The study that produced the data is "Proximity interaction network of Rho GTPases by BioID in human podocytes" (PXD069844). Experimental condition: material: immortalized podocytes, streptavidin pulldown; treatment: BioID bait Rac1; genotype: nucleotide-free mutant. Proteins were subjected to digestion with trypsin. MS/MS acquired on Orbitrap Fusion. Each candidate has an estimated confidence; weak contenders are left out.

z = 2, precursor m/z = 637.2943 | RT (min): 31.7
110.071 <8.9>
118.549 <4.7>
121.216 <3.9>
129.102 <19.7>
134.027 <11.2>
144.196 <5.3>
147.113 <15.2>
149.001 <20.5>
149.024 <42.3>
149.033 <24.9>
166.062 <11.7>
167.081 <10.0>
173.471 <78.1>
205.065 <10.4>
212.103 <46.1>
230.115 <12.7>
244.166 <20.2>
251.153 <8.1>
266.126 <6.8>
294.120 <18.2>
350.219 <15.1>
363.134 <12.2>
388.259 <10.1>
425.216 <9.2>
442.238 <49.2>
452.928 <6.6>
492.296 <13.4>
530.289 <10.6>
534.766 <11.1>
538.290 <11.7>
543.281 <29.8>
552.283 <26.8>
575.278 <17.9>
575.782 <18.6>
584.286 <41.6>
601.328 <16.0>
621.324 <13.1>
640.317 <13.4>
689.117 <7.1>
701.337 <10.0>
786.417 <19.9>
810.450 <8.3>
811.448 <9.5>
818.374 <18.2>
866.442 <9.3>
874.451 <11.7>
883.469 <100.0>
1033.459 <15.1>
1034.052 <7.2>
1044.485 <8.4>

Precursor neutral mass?
By the relation M = (m/z − 1.00728) × 2, M is 1272.574 Da.

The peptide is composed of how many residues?
Number of residues: 13.

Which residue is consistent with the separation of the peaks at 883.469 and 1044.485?
Here the gap is 161.016, a match for cysteine (C) with carboxymethylation with its residue mass of 161.015.

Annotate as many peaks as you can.
147.11 [y1 +K] | 244.17 [y2 +P] | 530.29 [y5 +TGQ] | 601.33 [y6 +A] | 786.42 [y8 +GQ] | 883.47 [y9 +P] | 442.24 [y9(2+)] | 1044.49 [y10 +C(cm)] | 230.12 [b3 +ASA] | 129.10 [y1-18] | 866.44 [y9-17] | 212.10 [b3-18]

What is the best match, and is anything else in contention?
ASAC(cm)PGQATGQPK
Estimated confidence: 99%

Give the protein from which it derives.
Rho GTPase-activating protein 29 (ARHGAP29, Q52LW3), residues 1212 to 1224.

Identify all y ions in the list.
y1, y2, y5, y6, y8, y9 and y10.

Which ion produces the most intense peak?
Ion: y9. m/z: 883.469. Corresponds to the last 9 residues (PGQATGQPK), charge 1+.